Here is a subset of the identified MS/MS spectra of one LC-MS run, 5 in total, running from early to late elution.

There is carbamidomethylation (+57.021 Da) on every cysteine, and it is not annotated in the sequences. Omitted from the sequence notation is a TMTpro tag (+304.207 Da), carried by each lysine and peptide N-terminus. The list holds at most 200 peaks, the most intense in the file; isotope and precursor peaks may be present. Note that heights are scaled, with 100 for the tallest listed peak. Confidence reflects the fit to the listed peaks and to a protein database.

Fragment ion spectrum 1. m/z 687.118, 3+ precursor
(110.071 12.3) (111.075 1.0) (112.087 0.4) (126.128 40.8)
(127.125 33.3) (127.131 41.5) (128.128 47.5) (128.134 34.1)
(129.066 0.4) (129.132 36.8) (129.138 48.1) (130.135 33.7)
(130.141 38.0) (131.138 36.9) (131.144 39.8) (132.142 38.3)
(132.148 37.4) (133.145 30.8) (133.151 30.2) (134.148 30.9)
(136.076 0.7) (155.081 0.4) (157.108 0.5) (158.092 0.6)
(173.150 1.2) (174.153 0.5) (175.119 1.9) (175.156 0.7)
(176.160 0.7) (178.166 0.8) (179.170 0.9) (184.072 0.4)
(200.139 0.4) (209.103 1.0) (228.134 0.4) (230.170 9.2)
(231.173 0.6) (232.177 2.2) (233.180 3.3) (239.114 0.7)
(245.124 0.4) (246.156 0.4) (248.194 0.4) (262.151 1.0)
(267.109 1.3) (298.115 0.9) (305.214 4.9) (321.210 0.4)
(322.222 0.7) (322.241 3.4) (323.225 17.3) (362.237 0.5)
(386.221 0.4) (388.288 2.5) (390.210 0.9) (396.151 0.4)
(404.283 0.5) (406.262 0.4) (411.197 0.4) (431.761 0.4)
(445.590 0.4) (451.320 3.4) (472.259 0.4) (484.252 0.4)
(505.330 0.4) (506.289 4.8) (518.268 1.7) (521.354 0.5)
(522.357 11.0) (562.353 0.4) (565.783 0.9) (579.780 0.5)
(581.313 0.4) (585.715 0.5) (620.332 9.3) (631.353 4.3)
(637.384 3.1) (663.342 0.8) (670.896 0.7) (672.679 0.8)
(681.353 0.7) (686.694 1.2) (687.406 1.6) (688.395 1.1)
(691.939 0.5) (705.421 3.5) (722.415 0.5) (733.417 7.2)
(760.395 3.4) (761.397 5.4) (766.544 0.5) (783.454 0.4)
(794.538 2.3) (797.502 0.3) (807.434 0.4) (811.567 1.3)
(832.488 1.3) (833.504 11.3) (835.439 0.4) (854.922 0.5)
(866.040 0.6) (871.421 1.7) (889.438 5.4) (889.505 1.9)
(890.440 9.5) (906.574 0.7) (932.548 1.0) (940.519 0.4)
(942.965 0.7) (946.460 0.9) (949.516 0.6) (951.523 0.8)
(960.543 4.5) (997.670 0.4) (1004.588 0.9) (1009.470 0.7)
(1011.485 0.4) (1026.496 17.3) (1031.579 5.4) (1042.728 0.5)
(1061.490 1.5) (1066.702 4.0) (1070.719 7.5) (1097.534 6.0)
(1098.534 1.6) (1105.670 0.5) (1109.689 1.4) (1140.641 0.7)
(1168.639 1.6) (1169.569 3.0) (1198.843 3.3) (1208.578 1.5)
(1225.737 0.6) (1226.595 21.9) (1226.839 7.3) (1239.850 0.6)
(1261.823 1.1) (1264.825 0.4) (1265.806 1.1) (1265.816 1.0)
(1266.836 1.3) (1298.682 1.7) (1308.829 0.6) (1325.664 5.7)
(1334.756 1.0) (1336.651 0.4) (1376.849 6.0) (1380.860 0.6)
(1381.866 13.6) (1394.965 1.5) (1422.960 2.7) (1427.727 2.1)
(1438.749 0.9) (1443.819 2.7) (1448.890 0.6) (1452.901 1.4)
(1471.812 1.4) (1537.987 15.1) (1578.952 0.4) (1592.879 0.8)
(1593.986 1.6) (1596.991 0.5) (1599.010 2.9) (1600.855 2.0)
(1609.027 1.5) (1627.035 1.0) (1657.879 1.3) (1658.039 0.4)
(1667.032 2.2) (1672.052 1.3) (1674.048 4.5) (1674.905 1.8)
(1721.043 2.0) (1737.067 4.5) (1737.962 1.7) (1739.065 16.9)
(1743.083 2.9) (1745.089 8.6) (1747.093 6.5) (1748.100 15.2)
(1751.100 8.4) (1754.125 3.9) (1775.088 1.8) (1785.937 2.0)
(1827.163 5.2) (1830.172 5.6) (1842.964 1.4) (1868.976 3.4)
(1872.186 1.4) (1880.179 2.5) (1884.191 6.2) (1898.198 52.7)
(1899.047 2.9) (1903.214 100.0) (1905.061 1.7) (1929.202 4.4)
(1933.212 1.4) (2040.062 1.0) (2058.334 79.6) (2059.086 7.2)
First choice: GKKPVDAK 90%
Annotation: y1 +K 451.320, y2 +A 522.357, y3 +D 637.384, y5 +PV 833.504, y6 +K 1265.806, b1 +G 362.237, b2 +K 794.538, b3 +K 1226.839, b5 +PV 1422.960, b6 +D 1537.987, b7 +A 1609.027, y2-NH3 505.330, a2 766.544, a3 1198.843, a5 1394.965, tag ion 305.214, tag reporter 126.128, tag reporter 127.125, tag reporter 127.131, tag reporter 128.128, tag reporter 128.134, tag reporter 129.132, tag reporter 129.138, tag reporter 130.135, tag reporter 130.141, tag reporter 131.138, tag reporter 131.144, tag reporter 132.142, tag reporter 132.148, tag reporter 133.145, tag reporter 133.151, tag reporter 134.148

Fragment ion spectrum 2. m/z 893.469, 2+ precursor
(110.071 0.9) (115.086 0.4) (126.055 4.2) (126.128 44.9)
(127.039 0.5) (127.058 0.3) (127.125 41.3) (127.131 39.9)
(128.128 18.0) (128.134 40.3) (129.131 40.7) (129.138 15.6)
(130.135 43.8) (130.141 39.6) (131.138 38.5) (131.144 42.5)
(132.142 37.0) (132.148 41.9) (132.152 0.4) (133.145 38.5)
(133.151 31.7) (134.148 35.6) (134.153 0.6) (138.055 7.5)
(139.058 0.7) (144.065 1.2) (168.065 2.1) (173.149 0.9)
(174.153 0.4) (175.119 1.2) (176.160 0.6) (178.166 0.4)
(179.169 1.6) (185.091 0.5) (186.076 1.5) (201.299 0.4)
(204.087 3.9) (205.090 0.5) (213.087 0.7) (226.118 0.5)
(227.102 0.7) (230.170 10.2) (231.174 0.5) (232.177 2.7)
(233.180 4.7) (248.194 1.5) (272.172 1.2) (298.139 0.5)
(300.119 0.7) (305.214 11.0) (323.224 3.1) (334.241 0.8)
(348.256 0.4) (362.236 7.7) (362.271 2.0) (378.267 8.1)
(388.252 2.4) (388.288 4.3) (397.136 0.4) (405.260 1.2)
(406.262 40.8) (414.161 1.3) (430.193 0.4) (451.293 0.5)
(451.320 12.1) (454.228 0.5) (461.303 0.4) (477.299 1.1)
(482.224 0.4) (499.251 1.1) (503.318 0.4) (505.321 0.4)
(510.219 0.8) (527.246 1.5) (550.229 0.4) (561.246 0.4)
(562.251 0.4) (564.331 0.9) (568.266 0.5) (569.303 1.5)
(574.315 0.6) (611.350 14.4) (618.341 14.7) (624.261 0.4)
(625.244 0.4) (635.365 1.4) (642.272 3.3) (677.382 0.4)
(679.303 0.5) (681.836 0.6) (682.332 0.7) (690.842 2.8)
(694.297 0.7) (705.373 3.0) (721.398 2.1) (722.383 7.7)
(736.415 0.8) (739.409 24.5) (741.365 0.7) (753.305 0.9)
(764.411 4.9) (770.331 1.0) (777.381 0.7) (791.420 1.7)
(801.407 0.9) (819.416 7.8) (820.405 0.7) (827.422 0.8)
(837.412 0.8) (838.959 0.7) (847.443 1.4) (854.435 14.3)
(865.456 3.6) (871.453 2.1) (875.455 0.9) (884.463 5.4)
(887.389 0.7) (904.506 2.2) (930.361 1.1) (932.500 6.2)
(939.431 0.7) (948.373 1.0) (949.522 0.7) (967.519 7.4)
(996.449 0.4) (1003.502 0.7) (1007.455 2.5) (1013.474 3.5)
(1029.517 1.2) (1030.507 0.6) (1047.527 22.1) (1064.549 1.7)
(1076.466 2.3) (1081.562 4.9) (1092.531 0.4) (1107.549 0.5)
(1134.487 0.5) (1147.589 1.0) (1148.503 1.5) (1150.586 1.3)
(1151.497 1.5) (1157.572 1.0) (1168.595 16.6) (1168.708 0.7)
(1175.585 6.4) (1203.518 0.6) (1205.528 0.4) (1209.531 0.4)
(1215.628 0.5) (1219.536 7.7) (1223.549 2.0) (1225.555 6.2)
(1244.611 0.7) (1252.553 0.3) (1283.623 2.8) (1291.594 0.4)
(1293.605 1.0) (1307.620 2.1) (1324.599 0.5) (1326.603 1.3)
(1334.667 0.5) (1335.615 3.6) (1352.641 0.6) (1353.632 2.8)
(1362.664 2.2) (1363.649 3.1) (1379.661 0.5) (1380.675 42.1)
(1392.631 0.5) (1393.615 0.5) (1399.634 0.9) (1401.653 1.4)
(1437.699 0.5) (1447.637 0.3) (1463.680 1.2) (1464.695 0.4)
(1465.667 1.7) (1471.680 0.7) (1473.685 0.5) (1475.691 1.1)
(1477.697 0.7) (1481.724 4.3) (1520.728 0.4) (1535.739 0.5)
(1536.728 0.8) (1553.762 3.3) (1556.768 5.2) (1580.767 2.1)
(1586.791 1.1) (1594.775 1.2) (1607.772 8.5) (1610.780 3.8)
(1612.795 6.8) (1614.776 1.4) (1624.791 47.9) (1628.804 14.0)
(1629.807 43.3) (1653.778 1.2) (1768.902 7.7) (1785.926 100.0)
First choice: TPDSNLDQCK 99%
Annotation: y1 +K 451.320, y2 +C 611.350, y3 +Q 739.409, y4 +D 854.435, y5 +L 967.519, y6 +N 1081.562, y7 +S 1168.595, y8 +D 1283.623, y9 +P 1380.675, y9++ 690.842, b1 +T 406.262, b2 +P 503.318, b3 +D 618.341, b4 +S 705.373, b5 +N 819.416, b6 +L 932.500, b7 +D 1047.527, b8 +Q 1175.585, b9 +C 1335.615, y3-H2O 721.398, y3-NH3 722.383, y4-NH3 837.412, y7-H2O 1150.586, y9-H2O 1362.664, y9-NH3 1363.649, y9-H2O++ 681.836, y9-NH3++ 682.332, b5-H2O 801.407, b7-H2O 1029.517, b7-NH3 1030.507, b8-H2O 1157.572, a1 378.267, a4 677.382, a5 791.420, a6 904.506, a8 1147.589, a9 1307.620, p-H2O++ 884.463, p 1785.926, internal-PD-CO 185.091, internal-PD 213.087, internal-PDS 300.119, internal-PDSN 414.161, internal-DSNL 430.193, internal-PDSNL 527.246, internal-PDSNLD 642.272, tag ion 305.214, tag reporter 126.128, tag reporter 127.125, tag reporter 127.131, tag reporter 128.128, tag reporter 128.134, tag reporter 129.131, tag reporter 129.138, tag reporter 130.135, tag reporter 130.141, tag reporter 131.138, tag reporter 131.144, tag reporter 132.142, tag reporter 132.148, tag reporter 132.152, tag reporter 133.145, tag reporter 133.151, tag reporter 134.148, tag reporter 134.153

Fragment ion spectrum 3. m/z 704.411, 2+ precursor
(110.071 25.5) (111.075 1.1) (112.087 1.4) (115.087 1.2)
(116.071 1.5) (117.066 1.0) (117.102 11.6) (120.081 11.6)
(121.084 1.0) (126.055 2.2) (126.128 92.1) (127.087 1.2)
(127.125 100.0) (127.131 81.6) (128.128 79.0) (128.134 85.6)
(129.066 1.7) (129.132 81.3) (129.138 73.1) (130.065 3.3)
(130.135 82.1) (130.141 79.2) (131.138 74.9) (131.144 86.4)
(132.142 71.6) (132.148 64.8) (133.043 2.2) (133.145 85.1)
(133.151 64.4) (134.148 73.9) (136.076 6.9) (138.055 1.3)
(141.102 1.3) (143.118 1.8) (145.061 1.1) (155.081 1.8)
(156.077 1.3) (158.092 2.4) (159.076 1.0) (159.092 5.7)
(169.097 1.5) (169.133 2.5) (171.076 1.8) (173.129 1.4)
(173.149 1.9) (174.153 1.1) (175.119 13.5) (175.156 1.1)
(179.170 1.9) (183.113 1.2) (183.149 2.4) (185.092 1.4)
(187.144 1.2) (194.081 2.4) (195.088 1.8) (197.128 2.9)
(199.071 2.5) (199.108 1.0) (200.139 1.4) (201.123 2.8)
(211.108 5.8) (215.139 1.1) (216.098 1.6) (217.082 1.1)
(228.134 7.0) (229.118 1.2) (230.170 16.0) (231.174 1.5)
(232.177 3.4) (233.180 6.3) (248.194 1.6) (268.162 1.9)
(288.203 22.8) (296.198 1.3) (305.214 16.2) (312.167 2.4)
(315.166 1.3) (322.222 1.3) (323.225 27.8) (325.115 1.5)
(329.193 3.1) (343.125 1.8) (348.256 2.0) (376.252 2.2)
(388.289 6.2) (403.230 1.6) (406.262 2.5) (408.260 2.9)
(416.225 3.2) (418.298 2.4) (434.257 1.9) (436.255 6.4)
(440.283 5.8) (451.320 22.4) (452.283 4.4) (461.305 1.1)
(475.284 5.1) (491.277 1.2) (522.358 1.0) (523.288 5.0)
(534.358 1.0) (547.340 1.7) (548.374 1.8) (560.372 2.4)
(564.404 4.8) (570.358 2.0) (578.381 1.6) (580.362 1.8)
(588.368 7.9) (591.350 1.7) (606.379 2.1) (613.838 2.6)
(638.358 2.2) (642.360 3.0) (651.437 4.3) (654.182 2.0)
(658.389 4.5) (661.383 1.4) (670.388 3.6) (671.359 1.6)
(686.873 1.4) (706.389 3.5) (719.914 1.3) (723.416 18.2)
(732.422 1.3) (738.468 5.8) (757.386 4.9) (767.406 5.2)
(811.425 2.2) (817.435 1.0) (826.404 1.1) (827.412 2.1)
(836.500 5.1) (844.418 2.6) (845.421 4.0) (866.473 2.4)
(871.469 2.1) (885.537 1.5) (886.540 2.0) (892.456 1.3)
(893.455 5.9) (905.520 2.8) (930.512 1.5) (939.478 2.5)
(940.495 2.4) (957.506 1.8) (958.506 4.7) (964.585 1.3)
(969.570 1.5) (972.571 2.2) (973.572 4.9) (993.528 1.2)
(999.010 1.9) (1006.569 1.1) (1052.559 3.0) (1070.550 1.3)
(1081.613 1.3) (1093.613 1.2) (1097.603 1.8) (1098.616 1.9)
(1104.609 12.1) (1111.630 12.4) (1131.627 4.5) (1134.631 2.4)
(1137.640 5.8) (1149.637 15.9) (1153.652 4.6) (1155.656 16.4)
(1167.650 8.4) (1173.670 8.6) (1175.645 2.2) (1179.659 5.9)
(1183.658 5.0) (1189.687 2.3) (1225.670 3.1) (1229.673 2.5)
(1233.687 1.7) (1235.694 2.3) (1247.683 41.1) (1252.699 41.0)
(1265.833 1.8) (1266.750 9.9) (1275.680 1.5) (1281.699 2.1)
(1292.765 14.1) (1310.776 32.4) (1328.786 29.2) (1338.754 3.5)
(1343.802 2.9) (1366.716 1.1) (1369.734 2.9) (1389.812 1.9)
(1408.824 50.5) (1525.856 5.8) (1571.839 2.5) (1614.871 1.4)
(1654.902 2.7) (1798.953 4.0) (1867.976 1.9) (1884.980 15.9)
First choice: MSFSSLK 90%
Annotation: y1 +K 451.320, y2 +L 564.404, y3 +S 651.437, y4 +S 738.468, y5 +F 885.537, y6 +S 972.571, b1 +M 436.255, b2 +S 523.288, b4 +FS 757.386, b5 +S 844.418, b6 +L 957.506, b5-H2O 826.404, a1 408.260, a3 642.360, immonium F 120.081, tag ion 305.214, tag reporter 126.128, tag reporter 127.125, tag reporter 127.131, tag reporter 128.128, tag reporter 128.134, tag reporter 129.132, tag reporter 129.138, tag reporter 130.135, tag reporter 130.141, tag reporter 131.138, tag reporter 131.144, tag reporter 132.142, tag reporter 132.148, tag reporter 133.145, tag reporter 133.151, tag reporter 134.148, immonium F isotope 121.084

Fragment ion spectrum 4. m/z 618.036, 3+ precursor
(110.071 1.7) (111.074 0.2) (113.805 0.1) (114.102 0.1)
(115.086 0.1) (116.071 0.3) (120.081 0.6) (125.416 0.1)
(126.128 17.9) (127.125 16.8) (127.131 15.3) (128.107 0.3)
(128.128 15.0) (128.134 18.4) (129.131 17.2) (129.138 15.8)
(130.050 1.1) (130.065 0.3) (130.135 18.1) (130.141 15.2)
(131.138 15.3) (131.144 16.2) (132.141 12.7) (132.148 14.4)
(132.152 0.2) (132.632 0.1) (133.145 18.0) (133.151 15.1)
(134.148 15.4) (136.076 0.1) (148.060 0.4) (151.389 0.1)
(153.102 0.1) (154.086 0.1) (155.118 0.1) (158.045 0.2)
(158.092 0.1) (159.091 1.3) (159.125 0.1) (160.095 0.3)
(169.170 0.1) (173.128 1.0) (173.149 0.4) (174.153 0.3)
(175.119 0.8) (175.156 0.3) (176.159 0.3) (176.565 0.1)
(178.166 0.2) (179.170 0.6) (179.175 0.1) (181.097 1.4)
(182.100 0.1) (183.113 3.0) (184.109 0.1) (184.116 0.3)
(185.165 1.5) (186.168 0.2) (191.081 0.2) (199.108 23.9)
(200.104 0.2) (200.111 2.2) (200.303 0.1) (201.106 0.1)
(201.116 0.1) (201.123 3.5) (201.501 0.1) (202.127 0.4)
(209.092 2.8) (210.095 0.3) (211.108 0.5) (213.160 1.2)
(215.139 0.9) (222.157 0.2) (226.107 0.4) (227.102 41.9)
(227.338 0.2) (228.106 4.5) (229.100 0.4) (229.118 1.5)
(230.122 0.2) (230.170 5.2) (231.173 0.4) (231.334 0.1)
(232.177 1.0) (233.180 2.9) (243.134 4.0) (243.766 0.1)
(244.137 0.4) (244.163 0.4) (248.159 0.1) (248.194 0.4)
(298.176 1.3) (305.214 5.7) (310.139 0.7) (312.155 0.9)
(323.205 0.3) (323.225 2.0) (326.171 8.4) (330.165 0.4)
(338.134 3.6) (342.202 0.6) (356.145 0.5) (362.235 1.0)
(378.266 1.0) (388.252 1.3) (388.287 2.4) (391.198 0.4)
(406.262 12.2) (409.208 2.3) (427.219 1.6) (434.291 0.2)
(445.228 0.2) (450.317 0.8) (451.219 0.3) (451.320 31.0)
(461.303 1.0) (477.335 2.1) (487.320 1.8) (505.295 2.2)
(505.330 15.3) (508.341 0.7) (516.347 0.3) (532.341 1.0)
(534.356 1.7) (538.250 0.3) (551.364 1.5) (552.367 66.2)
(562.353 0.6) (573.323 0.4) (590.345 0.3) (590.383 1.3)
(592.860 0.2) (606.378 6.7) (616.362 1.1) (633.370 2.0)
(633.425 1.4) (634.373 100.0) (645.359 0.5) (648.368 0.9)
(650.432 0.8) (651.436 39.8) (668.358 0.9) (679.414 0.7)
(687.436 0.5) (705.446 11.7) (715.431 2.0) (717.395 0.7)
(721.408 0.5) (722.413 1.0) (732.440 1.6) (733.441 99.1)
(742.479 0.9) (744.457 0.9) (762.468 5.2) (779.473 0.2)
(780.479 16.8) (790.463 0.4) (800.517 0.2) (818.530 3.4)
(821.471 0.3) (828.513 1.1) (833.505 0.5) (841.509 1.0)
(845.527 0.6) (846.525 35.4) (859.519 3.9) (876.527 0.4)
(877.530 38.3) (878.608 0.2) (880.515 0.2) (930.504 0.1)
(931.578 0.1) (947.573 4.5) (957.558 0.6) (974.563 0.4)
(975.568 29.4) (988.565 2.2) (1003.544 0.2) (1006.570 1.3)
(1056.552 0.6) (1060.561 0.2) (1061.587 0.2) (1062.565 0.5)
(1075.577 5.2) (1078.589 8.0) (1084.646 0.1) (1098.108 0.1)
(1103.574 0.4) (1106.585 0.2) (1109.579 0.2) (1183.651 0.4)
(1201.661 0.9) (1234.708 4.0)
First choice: TVEVLEPEVTK 99%
Annotation: y1 +K 451.320, y2 +T 552.367, y3 +V 651.436, y4 +E 780.479, y5 +P 877.530, y6 +E 1006.570, b1 +T 406.262, b2 +V 505.330, b3 +E 634.373, b4 +V 733.441, b5 +L 846.525, b6 +E 975.568, b8 +PE 1201.661, y1-NH3 434.291, y2-H2O 534.356, y3-H2O 633.425, y4-H2O 762.468, y5-H2O 859.519, y6-H2O 988.565, b2-H2O 487.320, b3-H2O 616.362, b4-H2O 715.431, b5-H2O 828.513, b6-H2O 957.558, b8-H2O 1183.651, a1 378.266, a2 477.335, a3 606.378, a4 705.446, a5 818.530, a6 947.573, internal-VT-CO 173.128, internal-VT-H2O 183.113, internal-VL-CO 185.165, internal-EP-CO 199.108, internal-VT 201.123, internal-EP-H2O 209.092, internal-VE-H2O 211.108, internal-VL 213.160, internal-LE-CO 215.139, internal-EP 227.102, internal-VE 229.118, internal-LE 243.134, internal-EVT-H2O 312.155, internal-PEV 326.171, internal-EVT 330.165, internal-EPE-H2O 338.134, internal-EVL 342.202, internal-EPE 356.145, internal-PEVT 427.219, tag ion 305.214, tag reporter 126.128, tag reporter 127.125, tag reporter 127.131, tag reporter 128.128, tag reporter 128.134, tag reporter 129.131, tag reporter 129.138, tag reporter 130.135, tag reporter 130.141, tag reporter 131.138, tag reporter 131.144, tag reporter 132.141, tag reporter 132.148, tag reporter 132.152, tag reporter 133.145, tag reporter 133.151, tag reporter 134.148, internal-VT-H2O isotope 184.116, internal-VL-CO isotope 186.168, internal-EP-CO isotope 200.111, internal-EP-CO 2nd isotope 201.116, internal-VT isotope 202.127, internal-EP-H2O isotope 210.095, internal-EP isotope 228.106, internal-VE isotope 230.122, internal-LE isotope 244.137

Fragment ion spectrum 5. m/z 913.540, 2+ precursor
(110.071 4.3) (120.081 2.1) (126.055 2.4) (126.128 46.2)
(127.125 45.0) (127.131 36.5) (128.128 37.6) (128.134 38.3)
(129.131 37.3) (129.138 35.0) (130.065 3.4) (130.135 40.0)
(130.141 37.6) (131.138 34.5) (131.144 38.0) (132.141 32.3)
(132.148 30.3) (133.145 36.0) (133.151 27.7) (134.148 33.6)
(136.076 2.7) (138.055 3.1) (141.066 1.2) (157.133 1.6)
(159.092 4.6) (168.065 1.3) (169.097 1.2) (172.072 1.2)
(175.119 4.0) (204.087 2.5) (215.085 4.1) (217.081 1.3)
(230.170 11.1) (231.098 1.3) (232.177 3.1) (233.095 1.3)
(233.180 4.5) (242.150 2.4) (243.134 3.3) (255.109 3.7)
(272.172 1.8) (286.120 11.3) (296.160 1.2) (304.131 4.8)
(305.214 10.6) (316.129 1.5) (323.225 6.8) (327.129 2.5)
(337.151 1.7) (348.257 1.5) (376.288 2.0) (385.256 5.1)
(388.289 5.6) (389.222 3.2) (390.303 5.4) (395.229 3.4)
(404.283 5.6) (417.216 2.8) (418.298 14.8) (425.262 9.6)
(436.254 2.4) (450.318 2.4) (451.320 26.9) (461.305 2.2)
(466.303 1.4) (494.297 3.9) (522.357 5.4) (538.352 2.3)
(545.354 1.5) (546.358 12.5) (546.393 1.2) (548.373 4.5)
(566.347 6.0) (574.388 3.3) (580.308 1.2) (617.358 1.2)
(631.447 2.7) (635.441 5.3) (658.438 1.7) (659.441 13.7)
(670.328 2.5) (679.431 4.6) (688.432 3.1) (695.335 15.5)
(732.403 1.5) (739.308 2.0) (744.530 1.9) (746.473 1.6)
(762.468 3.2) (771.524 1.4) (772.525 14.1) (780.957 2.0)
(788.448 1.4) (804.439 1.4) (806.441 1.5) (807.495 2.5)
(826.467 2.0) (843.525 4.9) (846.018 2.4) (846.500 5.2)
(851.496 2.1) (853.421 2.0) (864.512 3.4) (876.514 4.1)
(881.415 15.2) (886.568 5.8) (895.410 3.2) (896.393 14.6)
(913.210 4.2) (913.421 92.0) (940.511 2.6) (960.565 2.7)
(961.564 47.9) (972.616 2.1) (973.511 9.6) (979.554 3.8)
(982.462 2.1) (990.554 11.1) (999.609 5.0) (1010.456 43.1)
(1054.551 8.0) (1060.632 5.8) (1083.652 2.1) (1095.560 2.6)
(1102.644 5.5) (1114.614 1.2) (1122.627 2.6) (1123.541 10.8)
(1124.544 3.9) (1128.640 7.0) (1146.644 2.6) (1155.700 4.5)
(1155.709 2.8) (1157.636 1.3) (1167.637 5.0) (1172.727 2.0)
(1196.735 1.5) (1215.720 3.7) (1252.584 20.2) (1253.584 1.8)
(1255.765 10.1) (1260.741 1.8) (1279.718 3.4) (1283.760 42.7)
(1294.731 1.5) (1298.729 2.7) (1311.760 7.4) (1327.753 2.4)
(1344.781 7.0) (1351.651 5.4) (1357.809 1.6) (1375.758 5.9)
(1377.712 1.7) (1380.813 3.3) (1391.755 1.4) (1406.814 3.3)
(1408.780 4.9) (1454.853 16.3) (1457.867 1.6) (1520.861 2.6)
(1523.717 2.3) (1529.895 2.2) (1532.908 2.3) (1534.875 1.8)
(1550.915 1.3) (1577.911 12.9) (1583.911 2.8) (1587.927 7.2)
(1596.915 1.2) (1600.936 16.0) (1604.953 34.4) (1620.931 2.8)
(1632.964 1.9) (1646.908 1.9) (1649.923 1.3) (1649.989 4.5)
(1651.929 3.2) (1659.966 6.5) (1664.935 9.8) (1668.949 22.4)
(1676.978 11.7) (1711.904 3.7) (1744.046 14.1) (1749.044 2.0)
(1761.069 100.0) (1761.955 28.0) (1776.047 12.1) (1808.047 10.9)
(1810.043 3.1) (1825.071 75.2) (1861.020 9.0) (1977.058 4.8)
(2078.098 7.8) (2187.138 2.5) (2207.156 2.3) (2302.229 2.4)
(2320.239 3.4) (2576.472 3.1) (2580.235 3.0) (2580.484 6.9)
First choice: IQLINNM(+15.99)LDK 90%
Annotation: y1 +K 451.320, y2 +D 566.347, y3 +L 679.431, y4 +M(+15.99) 826.467, y5 +N 940.511, y6 +N 1054.551, y7 +I 1167.637, y9 +QL 1408.780, b1 +I 418.298, b2 +Q 546.358, b3 +L 659.441, b4 +I 772.525, b5 +N 886.568, b8 +NM(+15.99)L 1260.741, b9 +D 1375.758, y4-CH4SO 762.468, y5-CH4SO 876.514, y6-CH4SO 990.554, y9-CH4SO 1344.781, y9-NH3 1391.755, b7-CH4SO 1083.652, b8-CH4SO 1196.735, b9-CH4SO 1311.760, a1 390.303, a3 631.447, a4 744.530, tag ion 305.214, tag reporter 126.128, tag reporter 127.125, tag reporter 127.131, tag reporter 128.128, tag reporter 128.134, tag reporter 129.131, tag reporter 129.138, tag reporter 130.135, tag reporter 130.141, tag reporter 131.138, tag reporter 131.144, tag reporter 132.141, tag reporter 132.148, tag reporter 133.145, tag reporter 133.151, tag reporter 134.148

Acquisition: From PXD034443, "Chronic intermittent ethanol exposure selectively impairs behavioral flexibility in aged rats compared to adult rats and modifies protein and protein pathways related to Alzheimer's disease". organism=Rattus norvegicus. The protease used was trypsin. Analysis was carried out on Q Exactive HF.